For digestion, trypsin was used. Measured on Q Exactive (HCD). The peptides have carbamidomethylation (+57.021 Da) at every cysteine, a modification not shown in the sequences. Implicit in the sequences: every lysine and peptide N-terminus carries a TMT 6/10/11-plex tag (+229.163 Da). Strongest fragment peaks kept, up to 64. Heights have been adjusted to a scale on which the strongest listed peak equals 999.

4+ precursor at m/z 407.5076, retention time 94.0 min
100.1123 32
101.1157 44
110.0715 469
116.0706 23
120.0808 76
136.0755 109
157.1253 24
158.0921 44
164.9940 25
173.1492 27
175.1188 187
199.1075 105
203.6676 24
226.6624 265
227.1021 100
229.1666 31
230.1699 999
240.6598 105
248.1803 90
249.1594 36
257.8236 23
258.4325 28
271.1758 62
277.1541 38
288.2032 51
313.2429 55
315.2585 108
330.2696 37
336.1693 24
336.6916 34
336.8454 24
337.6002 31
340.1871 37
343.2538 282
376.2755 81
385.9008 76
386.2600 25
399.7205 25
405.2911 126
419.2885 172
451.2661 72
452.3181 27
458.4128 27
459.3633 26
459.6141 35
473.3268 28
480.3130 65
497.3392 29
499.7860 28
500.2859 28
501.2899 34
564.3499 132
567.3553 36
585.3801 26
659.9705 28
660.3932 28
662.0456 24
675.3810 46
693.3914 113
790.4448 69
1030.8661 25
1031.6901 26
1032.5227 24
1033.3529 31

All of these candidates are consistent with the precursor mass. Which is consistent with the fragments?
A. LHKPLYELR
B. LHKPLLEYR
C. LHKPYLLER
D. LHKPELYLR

The answer is D, LHKPELYLR.

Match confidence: 0.99
Peaks accounted for:
* 110.0715 = imm(H)
* 136.0755 = imm(Y)
* 158.0921 = y1-17
* 175.1188 = y1
* 199.1075 = int PE-28
* 227.1021 = int PE
* 230.1699 = cleaved tag
* 240.6598 = b2^2+
* 249.1594 = int LY-28
* 271.1758 = y2-17
* 277.1541 = int LY
* 288.2032 = y2
* 315.2585 = a1
* 340.1871 = int PEL
* 343.2538 = b1
* 419.2885 = b3^2+
* 451.2661 = y3
* 452.3181 = a2
* 480.3130 = b2
* 564.3499 = y4
* 675.3810 = y5-18
* 693.3914 = y5
* 790.4448 = y6